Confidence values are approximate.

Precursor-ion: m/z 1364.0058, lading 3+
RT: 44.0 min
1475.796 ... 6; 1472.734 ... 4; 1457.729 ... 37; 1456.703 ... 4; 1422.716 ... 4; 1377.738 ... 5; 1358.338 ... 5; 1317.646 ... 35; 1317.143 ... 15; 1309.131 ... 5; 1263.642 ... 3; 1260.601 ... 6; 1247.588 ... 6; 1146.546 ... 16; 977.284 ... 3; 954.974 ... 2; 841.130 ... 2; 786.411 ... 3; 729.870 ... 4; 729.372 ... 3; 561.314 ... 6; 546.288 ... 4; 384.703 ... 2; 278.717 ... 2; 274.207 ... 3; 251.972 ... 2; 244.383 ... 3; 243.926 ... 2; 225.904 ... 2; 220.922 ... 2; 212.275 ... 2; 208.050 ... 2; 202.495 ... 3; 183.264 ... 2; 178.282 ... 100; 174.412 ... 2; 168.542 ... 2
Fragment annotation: 546.288 y5; 1146.546 y11; 1247.588 y12 +T; 1457.729 y14 +PL; 729.372 y14^2; 561.314 b6; 1263.642 b13; 1475.796 b15 +IV; 1260.601 b24^2; 1317.143 b25^2 +I; 1472.734 b28^2 +PLT; 786.411 b16-H2O^2; 1358.338 parent-NH3^3; 729.870 y14^2 isotope; 1317.646 b25^2 isotope
Peptide: HAPAAIGPYSQGIIVNNM[Oxidation]FYSSGQIPLTPSGEMVNGDIK (confidence 60%); anything else (confidence 40%)
Neutral mass: 4088.996 Da

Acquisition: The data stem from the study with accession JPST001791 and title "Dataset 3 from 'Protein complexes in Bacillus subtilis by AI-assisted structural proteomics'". Derived from Bacillus subtilis subsp. subtilis str. 168. Recorded for this sample: strain: 168; material: cells, soluble proteome; treatment: in-cell crosslinking with DSSO; extract: crosslinked peptides enriched by cation exchange and size exclusion chromatography. Proteins were cut into peptides with trypsin. Mass spectrometer used: Orbitrap Fusion Lumos.